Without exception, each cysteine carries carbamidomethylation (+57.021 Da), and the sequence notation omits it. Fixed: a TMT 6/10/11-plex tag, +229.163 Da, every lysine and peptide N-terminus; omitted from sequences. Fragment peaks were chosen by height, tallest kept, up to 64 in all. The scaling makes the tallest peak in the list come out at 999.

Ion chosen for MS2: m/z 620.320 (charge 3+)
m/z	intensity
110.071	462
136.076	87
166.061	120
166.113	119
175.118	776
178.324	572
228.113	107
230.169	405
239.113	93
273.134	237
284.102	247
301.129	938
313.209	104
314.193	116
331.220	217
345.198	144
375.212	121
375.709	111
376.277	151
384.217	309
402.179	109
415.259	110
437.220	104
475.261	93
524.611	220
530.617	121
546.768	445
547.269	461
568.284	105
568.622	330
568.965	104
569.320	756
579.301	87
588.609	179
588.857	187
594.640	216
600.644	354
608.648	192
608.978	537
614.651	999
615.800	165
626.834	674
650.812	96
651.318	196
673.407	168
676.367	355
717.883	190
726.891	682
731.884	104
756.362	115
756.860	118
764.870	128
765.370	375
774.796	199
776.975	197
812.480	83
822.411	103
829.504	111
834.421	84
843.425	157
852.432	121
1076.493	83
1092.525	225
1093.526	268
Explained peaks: immonium H 110.071 | immonium Y 136.076 | y2 2+ 166.113 | y1 175.118 | cleaved tag 230.169 | y2-H2O 313.209 | y2-NH3 314.193 | y2 331.220 | b1 345.198 | y6-H2O 2+ 375.212 | y6 2+ 384.217 | b7 2+ 546.768 | b7 2+ isotope 547.269 | b9 2+ 650.812 | y10 2+ 651.318 | b11-NH3 2+ 756.362 | b11-NH3 2+ isotope 756.860 | b11 2+ 764.870 | b7 1092.525 | b7 isotope 1093.526
Call: DRGQYQDHAIDRR
Probability: 0.99
Close rivals: -
Elemental formula: C74[13C]4H124N27[15N]O25 | Calculated mass: 1857.9397 Da | Cleavages seen: 6 of 12 | Precursor neutral mass: 1857.938 Da

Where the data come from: Source organism: Homo sapiens. Recorded for this sample: material: cultured cells. Protease for the digest: trypsin. Which instrument and fragmentation? Orbitrap Fusion Lumos and HCD.